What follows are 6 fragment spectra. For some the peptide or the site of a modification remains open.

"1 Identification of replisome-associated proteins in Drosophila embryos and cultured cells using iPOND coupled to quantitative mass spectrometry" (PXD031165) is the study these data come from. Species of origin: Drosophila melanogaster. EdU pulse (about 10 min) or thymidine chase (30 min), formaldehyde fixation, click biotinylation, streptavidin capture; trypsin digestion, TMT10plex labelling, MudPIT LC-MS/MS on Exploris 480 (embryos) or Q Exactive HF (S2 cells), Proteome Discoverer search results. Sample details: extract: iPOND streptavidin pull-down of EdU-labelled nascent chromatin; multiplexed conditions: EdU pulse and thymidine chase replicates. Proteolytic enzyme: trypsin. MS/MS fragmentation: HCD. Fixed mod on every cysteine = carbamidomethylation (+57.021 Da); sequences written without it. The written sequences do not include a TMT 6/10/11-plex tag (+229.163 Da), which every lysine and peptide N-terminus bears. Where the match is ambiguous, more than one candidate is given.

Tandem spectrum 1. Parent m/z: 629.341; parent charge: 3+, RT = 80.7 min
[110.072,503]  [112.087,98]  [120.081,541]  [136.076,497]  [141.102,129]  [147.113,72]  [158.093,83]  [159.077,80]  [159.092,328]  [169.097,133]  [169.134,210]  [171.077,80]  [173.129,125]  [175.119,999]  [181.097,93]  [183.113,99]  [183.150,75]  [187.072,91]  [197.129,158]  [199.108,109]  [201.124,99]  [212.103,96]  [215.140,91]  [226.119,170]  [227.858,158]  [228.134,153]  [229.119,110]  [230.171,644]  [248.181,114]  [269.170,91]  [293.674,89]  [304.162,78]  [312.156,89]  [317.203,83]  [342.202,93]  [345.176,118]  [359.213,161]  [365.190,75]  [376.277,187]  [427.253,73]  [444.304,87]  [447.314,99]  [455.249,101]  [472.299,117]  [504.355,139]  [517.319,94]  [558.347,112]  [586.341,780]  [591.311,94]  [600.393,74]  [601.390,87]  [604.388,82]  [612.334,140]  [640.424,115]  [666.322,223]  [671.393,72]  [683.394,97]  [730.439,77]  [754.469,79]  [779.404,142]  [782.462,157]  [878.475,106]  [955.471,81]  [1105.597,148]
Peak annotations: none made
Match: no peptide assigned

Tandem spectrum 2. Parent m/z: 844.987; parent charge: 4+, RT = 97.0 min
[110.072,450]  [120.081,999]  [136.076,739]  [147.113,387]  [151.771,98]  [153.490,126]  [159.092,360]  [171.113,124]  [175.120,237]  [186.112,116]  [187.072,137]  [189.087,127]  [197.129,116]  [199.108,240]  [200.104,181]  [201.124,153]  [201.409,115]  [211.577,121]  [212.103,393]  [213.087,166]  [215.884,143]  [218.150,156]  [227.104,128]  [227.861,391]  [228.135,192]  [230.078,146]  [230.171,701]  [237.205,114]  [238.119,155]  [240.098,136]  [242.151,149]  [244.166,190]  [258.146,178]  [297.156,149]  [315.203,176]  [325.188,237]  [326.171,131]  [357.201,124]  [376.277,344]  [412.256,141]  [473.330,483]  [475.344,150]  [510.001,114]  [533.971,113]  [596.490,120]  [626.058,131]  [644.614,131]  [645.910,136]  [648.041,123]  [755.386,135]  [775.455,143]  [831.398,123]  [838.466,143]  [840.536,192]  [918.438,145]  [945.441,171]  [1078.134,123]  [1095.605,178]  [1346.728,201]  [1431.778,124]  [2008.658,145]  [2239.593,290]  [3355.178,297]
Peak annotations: none made
Match: no confident match

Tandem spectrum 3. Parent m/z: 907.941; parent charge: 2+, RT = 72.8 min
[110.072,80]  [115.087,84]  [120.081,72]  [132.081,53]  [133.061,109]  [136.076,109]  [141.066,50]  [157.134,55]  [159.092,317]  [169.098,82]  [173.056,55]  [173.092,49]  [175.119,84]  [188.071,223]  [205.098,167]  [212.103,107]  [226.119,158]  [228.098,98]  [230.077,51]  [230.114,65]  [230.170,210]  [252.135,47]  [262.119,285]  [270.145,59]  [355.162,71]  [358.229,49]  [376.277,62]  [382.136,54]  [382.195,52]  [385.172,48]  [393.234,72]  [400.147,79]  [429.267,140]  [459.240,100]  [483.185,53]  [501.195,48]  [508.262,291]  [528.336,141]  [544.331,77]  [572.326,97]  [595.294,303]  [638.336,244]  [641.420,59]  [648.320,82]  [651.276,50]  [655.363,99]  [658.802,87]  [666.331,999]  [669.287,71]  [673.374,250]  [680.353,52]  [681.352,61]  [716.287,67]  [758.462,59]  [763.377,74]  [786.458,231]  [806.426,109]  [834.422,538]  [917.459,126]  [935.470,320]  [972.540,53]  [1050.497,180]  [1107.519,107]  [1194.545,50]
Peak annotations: none made
Match: unknown

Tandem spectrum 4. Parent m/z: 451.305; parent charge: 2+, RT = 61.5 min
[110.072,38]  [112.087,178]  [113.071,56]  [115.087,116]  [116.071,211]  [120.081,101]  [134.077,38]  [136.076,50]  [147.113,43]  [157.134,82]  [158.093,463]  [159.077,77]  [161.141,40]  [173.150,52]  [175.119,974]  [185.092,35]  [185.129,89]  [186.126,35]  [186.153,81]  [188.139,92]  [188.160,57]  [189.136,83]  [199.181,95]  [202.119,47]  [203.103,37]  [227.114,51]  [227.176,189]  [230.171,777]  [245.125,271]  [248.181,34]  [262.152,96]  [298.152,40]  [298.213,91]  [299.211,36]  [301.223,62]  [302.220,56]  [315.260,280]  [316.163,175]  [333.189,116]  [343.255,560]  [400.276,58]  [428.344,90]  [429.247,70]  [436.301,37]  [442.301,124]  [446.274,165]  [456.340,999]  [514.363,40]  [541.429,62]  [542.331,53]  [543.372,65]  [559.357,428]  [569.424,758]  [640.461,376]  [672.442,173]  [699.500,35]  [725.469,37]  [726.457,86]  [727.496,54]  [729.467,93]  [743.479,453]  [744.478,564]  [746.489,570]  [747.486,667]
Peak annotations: none made
Match: no peptide assigned

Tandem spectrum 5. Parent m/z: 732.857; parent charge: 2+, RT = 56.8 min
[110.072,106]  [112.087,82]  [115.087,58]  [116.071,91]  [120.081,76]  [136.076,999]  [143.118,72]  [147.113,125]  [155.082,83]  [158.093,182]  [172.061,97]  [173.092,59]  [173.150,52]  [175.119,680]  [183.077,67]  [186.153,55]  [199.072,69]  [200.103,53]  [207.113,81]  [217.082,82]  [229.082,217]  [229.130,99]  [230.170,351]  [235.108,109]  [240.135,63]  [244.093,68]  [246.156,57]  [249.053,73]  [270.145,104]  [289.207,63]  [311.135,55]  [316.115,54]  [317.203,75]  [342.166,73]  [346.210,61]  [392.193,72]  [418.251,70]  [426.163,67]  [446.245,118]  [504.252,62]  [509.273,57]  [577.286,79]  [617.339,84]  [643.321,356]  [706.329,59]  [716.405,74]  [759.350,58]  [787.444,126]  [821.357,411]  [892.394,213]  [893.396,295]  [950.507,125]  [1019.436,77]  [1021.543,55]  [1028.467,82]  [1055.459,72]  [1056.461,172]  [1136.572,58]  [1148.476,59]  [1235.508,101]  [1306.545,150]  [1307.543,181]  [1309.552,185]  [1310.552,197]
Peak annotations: none made
Match: unassigned

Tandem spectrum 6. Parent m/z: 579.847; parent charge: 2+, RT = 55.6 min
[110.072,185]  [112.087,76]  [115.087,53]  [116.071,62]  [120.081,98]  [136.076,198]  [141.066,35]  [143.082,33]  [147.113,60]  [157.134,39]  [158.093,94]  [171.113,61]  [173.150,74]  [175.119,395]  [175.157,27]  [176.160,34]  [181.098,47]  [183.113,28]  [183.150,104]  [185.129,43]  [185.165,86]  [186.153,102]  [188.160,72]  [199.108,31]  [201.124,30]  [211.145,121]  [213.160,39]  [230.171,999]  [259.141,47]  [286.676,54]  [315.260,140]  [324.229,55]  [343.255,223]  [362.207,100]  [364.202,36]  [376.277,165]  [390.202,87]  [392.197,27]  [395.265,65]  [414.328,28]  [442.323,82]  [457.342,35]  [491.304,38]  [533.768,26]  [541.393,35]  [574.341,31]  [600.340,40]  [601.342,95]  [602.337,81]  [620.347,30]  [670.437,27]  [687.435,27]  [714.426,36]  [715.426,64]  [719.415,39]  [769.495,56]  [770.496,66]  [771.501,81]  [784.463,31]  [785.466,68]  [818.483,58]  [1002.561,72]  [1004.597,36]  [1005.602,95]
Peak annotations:
| m/z | ion |
|---|---|
| 112.09 | imm(R-NH3) |
| 158.09 | y1-NH3 |
| 175.12 | y1 |
| 230.17 | intact tag |
| 259.14 | y2-NH3 |
| 362.21 | a1 |
| 390.20 | b1 |
| 600.34 | b3 |
| 769.50 | y7 |
| 784.46 | b5 |
Match: CPIIAVTR
Posterior probability: 40%
Close rivals: nothing close